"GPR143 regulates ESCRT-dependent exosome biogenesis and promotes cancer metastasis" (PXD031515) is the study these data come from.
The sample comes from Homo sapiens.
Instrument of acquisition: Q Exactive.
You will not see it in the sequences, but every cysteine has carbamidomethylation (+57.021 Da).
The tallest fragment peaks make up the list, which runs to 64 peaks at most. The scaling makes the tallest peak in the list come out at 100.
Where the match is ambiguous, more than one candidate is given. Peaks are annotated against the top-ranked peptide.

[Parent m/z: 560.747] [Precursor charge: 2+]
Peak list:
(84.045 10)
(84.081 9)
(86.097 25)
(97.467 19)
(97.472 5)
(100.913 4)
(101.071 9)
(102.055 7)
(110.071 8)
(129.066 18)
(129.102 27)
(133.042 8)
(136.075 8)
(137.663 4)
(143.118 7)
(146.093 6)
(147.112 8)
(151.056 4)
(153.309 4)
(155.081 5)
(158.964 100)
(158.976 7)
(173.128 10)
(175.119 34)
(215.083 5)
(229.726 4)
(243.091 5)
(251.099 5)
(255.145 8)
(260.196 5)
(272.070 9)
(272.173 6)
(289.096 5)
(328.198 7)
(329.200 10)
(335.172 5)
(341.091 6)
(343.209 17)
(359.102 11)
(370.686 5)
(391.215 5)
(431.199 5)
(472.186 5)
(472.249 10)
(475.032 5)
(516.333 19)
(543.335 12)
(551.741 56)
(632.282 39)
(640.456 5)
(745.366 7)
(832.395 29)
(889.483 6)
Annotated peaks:
  175.119 y1 +R
  272.173 y2 +P
  343.209 y3 +A
  472.249 y4 +E
  632.282 y5 +C
  745.366 y6 +I
  832.395 y7 +S
  289.096 b2 +QC
  255.145 y2-NH3
  272.070 b2-NH3
  359.102 b3-NH3
  472.186 b4-NH3
  101.071 a1
  551.741 p-H2O^2
  84.045 immonium E-H2O
  86.097 immonium L/I
  102.055 immonium E
  133.042 immonium C(cam)
Hits:
1. QCSICEAPR	99%
Formula: C43H73N15O16S2
Intensity explained: 44%
Bond coverage: 7 of 8
Source protein: Calpain-15 (CAPN15, O75808)
Position in protein: 22-30
Organism: Homo sapiens
Neutral mass: 1119.479 Da
Order not shown by the fragments: Q1-C2